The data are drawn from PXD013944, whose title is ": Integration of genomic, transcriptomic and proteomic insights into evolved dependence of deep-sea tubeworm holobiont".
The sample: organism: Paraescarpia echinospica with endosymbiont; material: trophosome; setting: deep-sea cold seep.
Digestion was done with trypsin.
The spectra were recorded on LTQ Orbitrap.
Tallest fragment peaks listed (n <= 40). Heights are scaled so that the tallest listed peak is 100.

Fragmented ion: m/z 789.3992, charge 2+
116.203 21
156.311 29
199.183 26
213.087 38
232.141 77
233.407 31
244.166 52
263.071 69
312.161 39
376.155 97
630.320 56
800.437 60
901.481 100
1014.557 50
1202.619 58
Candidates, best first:
#1 M(ox)DLSTLTAVSPVDGR (99%)
Modifications: oxidation on M1
Elemental formula: C65H112N18O25S
Intensity explained: 71%
Cleavages seen: 7 of 14
Peak assignments:
232.141,y2
630.320,y6
800.437,y8
901.481,y9
1014.557,y10
1202.619,y12
263.071,b2
376.155,b3